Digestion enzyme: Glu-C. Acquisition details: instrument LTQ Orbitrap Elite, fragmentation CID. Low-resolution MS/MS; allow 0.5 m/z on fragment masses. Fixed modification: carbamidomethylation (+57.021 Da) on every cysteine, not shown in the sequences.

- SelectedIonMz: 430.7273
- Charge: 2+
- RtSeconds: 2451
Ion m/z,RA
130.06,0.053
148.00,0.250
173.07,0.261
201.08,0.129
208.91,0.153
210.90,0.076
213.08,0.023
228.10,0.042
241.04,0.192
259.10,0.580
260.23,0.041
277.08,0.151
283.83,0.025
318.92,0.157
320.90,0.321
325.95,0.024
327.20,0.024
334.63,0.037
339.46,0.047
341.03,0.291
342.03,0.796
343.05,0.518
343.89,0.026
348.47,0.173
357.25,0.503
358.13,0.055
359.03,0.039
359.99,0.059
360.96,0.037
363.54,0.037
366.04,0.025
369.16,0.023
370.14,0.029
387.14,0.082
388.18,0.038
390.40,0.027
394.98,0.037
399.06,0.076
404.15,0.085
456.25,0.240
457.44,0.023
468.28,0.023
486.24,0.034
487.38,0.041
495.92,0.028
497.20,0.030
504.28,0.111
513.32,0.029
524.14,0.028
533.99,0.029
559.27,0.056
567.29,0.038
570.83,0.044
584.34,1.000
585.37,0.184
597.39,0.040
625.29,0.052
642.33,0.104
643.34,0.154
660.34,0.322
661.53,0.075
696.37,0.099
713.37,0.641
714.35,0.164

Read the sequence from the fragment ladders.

The precursor m/z of 430.7273 at charge 2+ translates to a neutral mass of 859.440 Da.

Start at 19.018 (water plus a proton) and follow the y series from the C-terminus:
y1 148.00: +128.98 = E
y2 277.08: +129.08 = E
y4 504.28: +227.20 = possibly A + R, or K/Q + V, or L/I + N
y5 660.34: +156.06 = R
Taking the last y ion from MH+ leaves 200.11 = possibly A + E, or L/I + S, or T + V

From a start of one proton (1.007), the b ions read from the N-terminal end:
b2 201.08: +200.07 = possibly A + E, or L/I + S, or T + V
b3 357.25: +156.17 = R
b4 456.25: +99.00 = V
b5 584.34: +128.09 = K/Q
b6 713.37: +129.03 = E
From: last b ion; to: whole peptide (MH+ - H2O); difference: 129.07 = E

What the steps support is <gap 200.07>RV(K/Q)EE; they leave the rest open.

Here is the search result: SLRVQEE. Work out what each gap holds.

200.07 Da is SL, whose residues add up to 200.116.
Peptide mass: 859.440 Da (calculated).

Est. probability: 99%
Interpreted peaks: 584.34 = b5, 713.37 = b6, 259.10 = y2-H2O, 357.25 = b3, 660.34 = y5, 173.07 = a2, 148.00 = y1, 456.25 = b4, 585.37 = b5 isotope, 714.35 = b6 isotope, 643.34 = y5-NH3, 277.08 = y2, 201.08 = b2, 504.28 = y4, 642.33 = y5-H2O, 696.37 = b6-NH3, 387.14 = y3-H2O or y6++, 661.53 = y5 isotope, 358.13 = b3 isotope, 130.06 = y1-H2O, 567.29 = b5-NH3, 486.24 = y4-H2O, 457.44 = b4 isotope